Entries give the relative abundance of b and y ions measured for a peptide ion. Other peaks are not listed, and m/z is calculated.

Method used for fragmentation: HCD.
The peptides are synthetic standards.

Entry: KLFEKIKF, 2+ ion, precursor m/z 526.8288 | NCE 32
166.086 16 y(1)
242.186 39 b(2)
294.181 47 y(2)
389.255 8 b(3)
407.265 16 y(3)
444.289 42 b(7)^2
518.297 100 b(4)
535.360 18 y(4)
646.392 50 b(5)
664.403 24 y(5)
759.476 53 b(6)
811.471 90 y(6)
924.555 53 y(7)

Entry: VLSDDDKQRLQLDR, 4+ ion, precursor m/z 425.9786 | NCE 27
175.119 6 y(1)
213.160 5 b(2)
352.881 2 y(8)^3
391.223 8 y(9)^3
400.741 2 y(6)^2
429.565 8 y(10)^3
464.770 8 y(7)^2
467.908 9 y(11)^3
496.918 100 y(12)^3
528.817 9 y(8)^2
534.613 53 y(13)^3
586.331 7 y(9)^2
643.844 15 y(10)^2
701.358 16 y(11)^2
744.874 25 y(12)^2

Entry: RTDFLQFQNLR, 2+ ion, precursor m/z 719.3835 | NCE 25
175.119 26 y(1)
258.156 7 b(2)
288.203 4 y(2)
373.183 100 b(3)
402.246 3 y(3)
454.735 1 b(7)^2
520.251 6 b(4)
530.305 2 y(4)
575.786 5 b(9)^2
632.328 8 b(10)^2
633.336 6 b(5)
761.394 11 b(6)
805.432 4 y(6)
908.462 4 b(7)
918.516 5 y(7)
1036.521 5 b(8)
1065.584 46 y(8)
1150.564 5 b(9)
1180.611 4 y(9)
1263.648 11 b(10)
1281.659 9 y(10)

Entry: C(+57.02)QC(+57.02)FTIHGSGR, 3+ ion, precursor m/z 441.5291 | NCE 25
175.119 5 y(1)
257.130 41 y(5)^2
289.096 17 b(2)
313.672 8 y(6)^2
319.172 2 y(3)
364.196 24 y(7)^2
376.194 42 y(4)
437.730 34 y(8)^2
449.127 5 b(3)
474.197 2 b(7)^2
513.253 39 y(5)
517.745 100 y(9)^2
581.775 8 y(10)^2
596.196 2 b(4)
626.337 8 y(6)
697.243 5 b(5)
727.385 7 y(7)

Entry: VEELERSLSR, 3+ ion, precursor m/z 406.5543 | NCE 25
175.119 1 y(1)
229.118 8 b(2)
309.688 2 y(5)^2
374.209 2 y(6)^2
430.751 10 y(7)^2
462.267 1 y(4)
495.272 80 y(8)^2
559.794 100 y(9)^2

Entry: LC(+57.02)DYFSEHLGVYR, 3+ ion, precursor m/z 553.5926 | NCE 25
175.119 2 y(1)
274.122 16 b(2)
338.182 2 y(2)
372.711 3 y(6)^2
389.149 4 b(3)
480.749 7 y(8)^2
494.272 10 y(4)
526.711 4 b(8)^2
554.283 21 y(9)^2
583.253 1 b(9)^2
607.356 7 y(5)
635.814 20 y(10)^2
693.328 100 y(11)^2
744.415 5 y(6)
773.343 72 y(12)^2
873.458 2 y(7)
960.490 6 y(8)
1052.414 1 b(8)
1107.558 3 y(9)

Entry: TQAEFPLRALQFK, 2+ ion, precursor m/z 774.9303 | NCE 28
147.113 26 y(1)
230.114 100 b(2)
294.181 54 y(2)
301.151 39 b(3)
422.240 14 y(3)
430.193 35 b(4)
535.324 6 y(4)
560.337 13 y(9)^2
564.314 4 b(10)^2
577.262 14 b(5)
606.361 6 y(5)
624.859 7 y(10)^2
628.343 9 b(11)^2
660.377 35 y(11)^2
701.878 10 b(12)^2
724.406 16 y(12)^2
762.462 11 y(6)
875.546 4 y(7)
943.500 6 b(8)
972.599 83 y(8)
1014.537 7 b(9)
1119.667 45 y(9)
1127.621 28 b(10)
1248.710 25 y(10)
1255.679 46 b(11)
1319.747 56 y(11)
1402.748 18 b(12)

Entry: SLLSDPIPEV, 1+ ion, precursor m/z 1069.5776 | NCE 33
201.123 30 b(2)
247.129 5 y(2)
314.207 20 b(3)
344.182 100 y(3)
401.239 5 b(4)
457.266 2 y(4)
516.266 13 b(5)
554.318 6 y(5)
613.319 14 b(6)
726.403 12 b(7)